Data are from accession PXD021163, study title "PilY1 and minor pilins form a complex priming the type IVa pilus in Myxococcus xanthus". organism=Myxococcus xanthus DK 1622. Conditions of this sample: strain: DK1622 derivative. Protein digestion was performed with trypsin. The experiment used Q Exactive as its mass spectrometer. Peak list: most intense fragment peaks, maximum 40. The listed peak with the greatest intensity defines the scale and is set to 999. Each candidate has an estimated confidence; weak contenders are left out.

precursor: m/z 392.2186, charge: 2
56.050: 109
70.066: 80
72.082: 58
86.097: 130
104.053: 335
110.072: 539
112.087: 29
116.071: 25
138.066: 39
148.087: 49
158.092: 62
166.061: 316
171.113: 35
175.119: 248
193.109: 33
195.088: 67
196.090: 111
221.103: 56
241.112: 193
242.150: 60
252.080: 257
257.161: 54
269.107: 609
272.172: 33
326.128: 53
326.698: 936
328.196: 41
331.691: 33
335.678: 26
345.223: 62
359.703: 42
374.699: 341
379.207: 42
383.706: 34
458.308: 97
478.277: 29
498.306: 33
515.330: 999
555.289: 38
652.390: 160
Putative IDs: {"MHGLAVR": 0.99}
Calculated monoisotopic mass: 782.4221 Da; Mass error: +0.7 ppm; Explained intensity: 75%; Bond coverage: 5 of 6; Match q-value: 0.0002; Organism: Myxococcus xanthus
Ion assignments:
imm V: 72.082
imm L/I: 86.097
imm M: 104.053
imm H: 110.072
imm R-NH3: 112.087
y(1)-NH3: 158.092
internal-GL: 171.113
y(1): 175.119
internal-HG: 195.088
a(2): 241.112
internal-GLA: 242.150
y(2)-NH3: 257.161
b(2): 269.107
b(3): 326.128
y(6)^2: 326.698
y(3)-NH3: 328.196
y(3): 345.223
internal-HGLA: 379.207
prec-NH3^2: 383.706
y(4): 458.308
y(5)-NH3: 498.306
y(5): 515.330
y(6): 652.390